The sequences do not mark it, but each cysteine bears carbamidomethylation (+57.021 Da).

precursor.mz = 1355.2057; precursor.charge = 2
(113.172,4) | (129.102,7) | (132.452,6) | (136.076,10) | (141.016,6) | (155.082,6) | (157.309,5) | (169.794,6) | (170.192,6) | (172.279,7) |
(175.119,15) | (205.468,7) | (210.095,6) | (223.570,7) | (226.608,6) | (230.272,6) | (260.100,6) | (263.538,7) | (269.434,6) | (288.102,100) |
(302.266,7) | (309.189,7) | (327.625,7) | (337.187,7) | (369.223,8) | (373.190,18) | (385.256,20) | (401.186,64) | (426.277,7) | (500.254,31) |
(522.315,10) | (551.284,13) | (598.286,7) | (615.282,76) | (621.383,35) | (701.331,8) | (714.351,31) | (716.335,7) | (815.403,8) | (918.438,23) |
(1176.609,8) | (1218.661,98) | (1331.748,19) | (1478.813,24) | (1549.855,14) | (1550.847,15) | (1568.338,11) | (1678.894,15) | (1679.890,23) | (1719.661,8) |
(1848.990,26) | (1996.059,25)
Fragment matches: b3 288.102, y11 1218.661, b6 615.282, b4 401.186, y5 621.383, b5 500.254, b7 714.351, y17 1848.990, y18 1996.059, y13 1478.813, y15 M+1 1679.890, b9 918.438, y3 385.256, y12 1331.748, a4 373.190, y1 175.119, y15 1678.894, y14 M+1 1550.847, y14 1549.855, y4 522.315, int. PGSQID 598.286, int. PG 155.082
ID: [Acetyl]-GGMIVDVFGIEAFLPGSQIDVHPIR [very likely, 90%]
Theoretical neutral mass: 2708.3996 Da; Intensity explained: 77%; Bond coverage: 16 of 24; Measured neutral mass: 2708.397 Da; Order not shown by the fragments: G1-M3, P15-D20, P23-I24

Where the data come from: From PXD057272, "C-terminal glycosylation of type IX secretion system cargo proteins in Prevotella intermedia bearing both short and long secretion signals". Taxonomy: Prevotella intermedia ATCC 25611 = DSM 20706. Anaerobic culture 24 h; membrane, vesicle and culture fluid fractions; partial TFMS deglycosylation; SDS-PAGE into 12 gel segments, in-gel trypsin digestion; nanoLC-MS/MS on Orbitrap Fusion Lumos with FAIMS (-25/-45 V), HCD and targeted CID. Enzyme: trypsin. MS/MS acquired on Orbitrap Fusion Lumos.